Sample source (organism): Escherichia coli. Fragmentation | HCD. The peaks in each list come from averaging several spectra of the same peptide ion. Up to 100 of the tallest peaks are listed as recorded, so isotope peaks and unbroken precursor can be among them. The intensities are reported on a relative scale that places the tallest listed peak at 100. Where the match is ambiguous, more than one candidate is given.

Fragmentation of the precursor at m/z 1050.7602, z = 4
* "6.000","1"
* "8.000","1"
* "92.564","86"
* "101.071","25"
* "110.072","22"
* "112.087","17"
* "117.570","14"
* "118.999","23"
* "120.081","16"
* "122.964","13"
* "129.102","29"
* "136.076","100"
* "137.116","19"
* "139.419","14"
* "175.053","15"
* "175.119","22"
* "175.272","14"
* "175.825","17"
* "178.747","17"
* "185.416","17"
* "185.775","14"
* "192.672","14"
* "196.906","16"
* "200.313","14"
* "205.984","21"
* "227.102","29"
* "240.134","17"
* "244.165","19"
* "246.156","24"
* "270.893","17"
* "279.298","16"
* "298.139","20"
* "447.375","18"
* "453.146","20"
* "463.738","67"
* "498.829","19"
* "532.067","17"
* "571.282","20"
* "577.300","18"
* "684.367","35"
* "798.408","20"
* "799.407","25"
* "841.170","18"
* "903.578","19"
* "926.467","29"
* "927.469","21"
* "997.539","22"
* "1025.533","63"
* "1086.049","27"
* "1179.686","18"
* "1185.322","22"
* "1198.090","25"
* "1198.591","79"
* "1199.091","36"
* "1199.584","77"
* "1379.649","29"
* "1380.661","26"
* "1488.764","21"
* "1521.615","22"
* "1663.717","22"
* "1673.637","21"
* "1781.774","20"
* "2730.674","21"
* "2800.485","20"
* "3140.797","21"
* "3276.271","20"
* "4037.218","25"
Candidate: RIEDGINQVQCSVAEYPEAITYLLEQYDRVEAEEAR
Posterior probability: 90%
Alternative assignments: none close
Modified residues: none
Calculated monoisotopic mass: 4199.0117 Da
Explained intensity: 33%
Bond coverage: 10 of 35
Protein: RNA polymerase sigma factor RpoD (rpoD, P00579)
Protein positions: 122-157
Taxon: Escherichia coli
Ions assigned: 101.071 immonium Q; 112.087 immonium R-NH3; 136.076 immonium Y; 175.119 y1; 246.156 y2; 298.139 internal PEA; 463.738 b8++; 571.282 b5; 577.300 b10++; 684.367 b6; 798.408 b7; 926.467 b8; 927.469 b8 isotope; 997.539 a9; 1025.533 b9; 1198.090 y20++; 1379.649 y23++